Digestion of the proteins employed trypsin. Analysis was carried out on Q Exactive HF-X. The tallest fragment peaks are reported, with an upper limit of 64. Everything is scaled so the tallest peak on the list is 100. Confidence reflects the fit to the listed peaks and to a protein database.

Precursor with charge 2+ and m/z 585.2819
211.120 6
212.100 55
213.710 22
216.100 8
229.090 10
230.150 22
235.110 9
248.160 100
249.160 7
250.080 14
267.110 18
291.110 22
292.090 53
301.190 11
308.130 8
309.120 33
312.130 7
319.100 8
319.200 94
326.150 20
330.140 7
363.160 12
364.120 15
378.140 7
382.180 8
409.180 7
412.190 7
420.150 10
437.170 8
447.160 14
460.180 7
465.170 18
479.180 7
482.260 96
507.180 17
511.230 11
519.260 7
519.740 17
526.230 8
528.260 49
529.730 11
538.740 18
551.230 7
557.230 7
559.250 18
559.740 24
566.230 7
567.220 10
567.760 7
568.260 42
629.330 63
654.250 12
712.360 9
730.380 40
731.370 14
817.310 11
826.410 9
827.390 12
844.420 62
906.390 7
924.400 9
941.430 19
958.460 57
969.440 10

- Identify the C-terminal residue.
  K = lysine.

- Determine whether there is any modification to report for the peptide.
  No reportable modification.

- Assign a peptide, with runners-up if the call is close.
  NPNNTFYATK
Certainty: near certain, 99%

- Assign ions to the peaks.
  y2 (248.160); y4 (482.260); y3 (319.200); y5 (629.330); y7 (844.420); y8 (958.460); b2 (212.100); y9²⁺ (528.260); y6 (730.380); b3-NH3 (309.120); y2-H2O (230.150); b3 (326.150); y8-NH3 (941.430); y9-NH3²⁺ (519.740); y7-NH3 (827.390); y3-H2O (301.190); y6-H2O (712.360); y7-H2O (826.410); internal NTFY (526.230); b3-H2O (308.130); internal NNT-H2O (312.130); y9-H2O²⁺ (519.260); internal NNT (330.140)

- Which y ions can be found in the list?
  y2, y3, y4, y5, y6, y7, y8 and y9.

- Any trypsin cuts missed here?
  No missed cleavages.

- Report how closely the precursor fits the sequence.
  With a calculated m/z of 585.2829, the error comes to -1.7 ppm.